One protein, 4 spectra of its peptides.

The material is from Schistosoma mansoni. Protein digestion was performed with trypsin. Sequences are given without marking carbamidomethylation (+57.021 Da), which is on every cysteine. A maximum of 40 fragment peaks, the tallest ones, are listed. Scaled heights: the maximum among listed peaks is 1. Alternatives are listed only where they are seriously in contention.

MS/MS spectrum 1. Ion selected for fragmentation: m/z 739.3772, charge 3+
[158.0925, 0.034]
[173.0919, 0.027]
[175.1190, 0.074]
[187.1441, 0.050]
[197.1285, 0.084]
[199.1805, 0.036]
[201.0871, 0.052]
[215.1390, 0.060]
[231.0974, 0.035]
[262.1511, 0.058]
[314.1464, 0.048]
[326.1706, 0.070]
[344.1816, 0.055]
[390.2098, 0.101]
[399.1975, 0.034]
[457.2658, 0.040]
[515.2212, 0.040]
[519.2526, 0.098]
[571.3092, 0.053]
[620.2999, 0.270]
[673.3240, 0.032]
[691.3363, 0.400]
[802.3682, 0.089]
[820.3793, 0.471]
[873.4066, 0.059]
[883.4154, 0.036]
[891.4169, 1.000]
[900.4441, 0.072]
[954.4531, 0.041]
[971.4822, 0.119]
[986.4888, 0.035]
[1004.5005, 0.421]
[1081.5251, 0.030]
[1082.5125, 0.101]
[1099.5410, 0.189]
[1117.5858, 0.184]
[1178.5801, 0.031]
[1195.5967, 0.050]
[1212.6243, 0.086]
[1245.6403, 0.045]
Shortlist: {"ITELNSQNAQLIAEATEQSR": "99%"}
Identified fragments: y1-NH3 at 158.0925, AT internal at 173.0919, y1 at 175.1190, a2 at 187.1441, b2-H2O at 197.1285, AE internal at 201.0871, b2 at 215.1390, TE internal at 231.0974, y2 at 262.1511, QNA internal at 314.1464, b3-H2O at 326.1706, b3 at 344.1816, y3 at 390.2098, b4 at 457.2658, y4 at 519.2526, b5 at 571.3092, y5 at 620.2999, y6-H2O at 673.3240, y6 at 691.3363, y7-H2O at 802.3682, y7 at 820.3793, y8-H2O at 873.4066, b8-NH3 at 883.4154, y8 at 891.4169, b8 at 900.4441, b9-NH3 at 954.4531, b9 at 971.4822, y9-H2O at 986.4888, y9 at 1004.5005, b10-H2O at 1081.5251, b10-NH3 at 1082.5125, b10 at 1099.5410, y10 at 1117.5858, b11-NH3 at 1195.5967, b11 at 1212.6243, y11 at 1245.6403

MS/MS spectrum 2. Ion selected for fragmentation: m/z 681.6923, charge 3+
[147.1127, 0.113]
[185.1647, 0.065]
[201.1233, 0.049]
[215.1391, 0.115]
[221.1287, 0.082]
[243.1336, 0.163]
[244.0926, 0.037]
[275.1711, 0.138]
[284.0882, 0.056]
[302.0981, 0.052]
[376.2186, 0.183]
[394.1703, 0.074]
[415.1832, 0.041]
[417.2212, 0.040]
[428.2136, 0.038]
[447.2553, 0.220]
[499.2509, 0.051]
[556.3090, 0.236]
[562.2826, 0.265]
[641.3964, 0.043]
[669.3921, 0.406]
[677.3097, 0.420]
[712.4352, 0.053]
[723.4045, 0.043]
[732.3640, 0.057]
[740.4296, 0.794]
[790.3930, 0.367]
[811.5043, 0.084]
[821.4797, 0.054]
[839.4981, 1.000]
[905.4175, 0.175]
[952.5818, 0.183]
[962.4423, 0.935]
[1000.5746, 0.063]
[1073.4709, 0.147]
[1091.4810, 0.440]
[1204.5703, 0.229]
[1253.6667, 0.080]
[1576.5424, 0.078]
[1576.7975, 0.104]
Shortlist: {"KLEGQIAVLEGDLDDATGAK": "99%"}
Identified fragments: y1 at 147.1127, y2-NH3 at 201.1233, LE-CO internal at 215.1391, LE internal at 243.1336, y3 at 275.1711, EGD-H2O internal at 284.0882, EGD internal at 302.0981, y4 at 376.2186, LEGD internal at 415.1832, LEGQ internal at 428.2136, y5 at 447.2553, b5 at 556.3090, y6 at 562.2826, a6 at 641.3964, b6 at 669.3921, y7 at 677.3097, a7 at 712.4352, b7-NH3 at 723.4045, b7 at 740.4296, y8 at 790.3930, a8 at 811.5043, b8-H2O at 821.4797, b8 at 839.4981, y9 at 905.4175, b9 at 952.5818, y10 at 962.4423, y11-H2O at 1073.4709, y11 at 1091.4810, y12 at 1204.5703, b12 at 1253.6667

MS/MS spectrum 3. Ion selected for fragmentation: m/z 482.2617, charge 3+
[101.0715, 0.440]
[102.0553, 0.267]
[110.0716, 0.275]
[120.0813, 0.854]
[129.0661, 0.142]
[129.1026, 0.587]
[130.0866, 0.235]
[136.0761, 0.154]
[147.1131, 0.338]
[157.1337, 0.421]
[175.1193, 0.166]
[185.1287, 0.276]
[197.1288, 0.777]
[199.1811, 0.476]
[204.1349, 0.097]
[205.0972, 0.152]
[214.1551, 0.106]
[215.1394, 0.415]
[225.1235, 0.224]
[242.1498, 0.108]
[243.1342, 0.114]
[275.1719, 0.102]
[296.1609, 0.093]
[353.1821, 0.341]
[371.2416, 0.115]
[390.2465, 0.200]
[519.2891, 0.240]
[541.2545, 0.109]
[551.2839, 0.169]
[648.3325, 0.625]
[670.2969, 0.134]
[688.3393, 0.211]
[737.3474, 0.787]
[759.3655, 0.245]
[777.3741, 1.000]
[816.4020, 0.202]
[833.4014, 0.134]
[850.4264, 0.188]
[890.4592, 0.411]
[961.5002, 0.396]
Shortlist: {"ELQLALEEESRK": "99%"}
Identified fragments: Q immonium at 101.0715, a1 at 102.0553, y1-H2O at 129.1026, y1-NH3 at 130.0866, y1 at 147.1131, LA-CO internal at 157.1337, LA internal at 185.1287, LQ-CO internal at 214.1551, a2 at 215.1394, b2-H2O at 225.1235, LQ internal at 242.1498, b2 at 243.1342, b3-H2O at 353.1821, y3 at 390.2465, y4 at 519.2891, y5 at 648.3325, y6-H2O at 759.3655, y6 at 777.3741, y7 at 890.4592, y8 at 961.5002

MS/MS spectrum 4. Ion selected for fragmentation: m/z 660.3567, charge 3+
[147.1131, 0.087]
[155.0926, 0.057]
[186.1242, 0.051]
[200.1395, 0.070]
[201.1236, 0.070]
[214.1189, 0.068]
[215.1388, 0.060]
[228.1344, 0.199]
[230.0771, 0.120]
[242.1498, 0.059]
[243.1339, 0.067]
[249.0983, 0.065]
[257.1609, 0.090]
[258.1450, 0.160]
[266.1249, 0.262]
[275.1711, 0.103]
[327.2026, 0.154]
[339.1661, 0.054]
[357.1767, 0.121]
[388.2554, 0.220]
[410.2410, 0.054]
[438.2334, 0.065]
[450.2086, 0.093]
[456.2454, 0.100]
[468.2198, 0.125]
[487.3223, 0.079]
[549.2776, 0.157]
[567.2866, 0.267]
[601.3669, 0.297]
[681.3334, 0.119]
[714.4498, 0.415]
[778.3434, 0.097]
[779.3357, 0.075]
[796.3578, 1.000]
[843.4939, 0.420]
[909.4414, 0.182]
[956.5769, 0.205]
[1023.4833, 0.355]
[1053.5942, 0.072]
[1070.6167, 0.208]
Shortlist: {"HQTTVNDLNLEINVLQK": "99%"}
Identified fragments: y1 at 147.1131, VN-CO internal at 186.1242, LN-CO internal at 200.1395, TV internal at 201.1236, VN internal at 214.1189, LE-CO internal at 215.1388, LN internal at 228.1344, ND internal at 230.0771, LQ internal at 242.1498, LE internal at 243.1339, b2-NH3 at 249.0983, y2-H2O at 257.1609, y2-NH3 at 258.1450, b2 at 266.1249, y2 at 275.1711, INV internal at 327.2026, NLE-H2O internal at 339.1661, NLE internal at 357.1767, y3 at 388.2554, b4-H2O at 450.2086, DLNL internal at 456.2454, b4 at 468.2198, y4 at 487.3223, b5-H2O at 549.2776, b5 at 567.2866, y5 at 601.3669, b6 at 681.3334, y6 at 714.4498, b7-H2O at 778.3434, b7-NH3 at 779.3357, b7 at 796.3578, y7 at 843.4939, b8 at 909.4414, y8 at 956.5769, b9 at 1023.4833, y9-NH3 at 1053.5942, y9 at 1070.6167

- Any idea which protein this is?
  Paramyosin (A0A3Q0KEE5).

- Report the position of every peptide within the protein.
  HQTTVNDLNLEINVLQK (115-131), ITELNSQNAQLIAEATEQSR (189-208), KLEGQIAVLEGDLDDATGAK (649-668), ELQLALEEESRK (744-755).

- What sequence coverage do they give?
  In residues: 69 of 932, or 7%.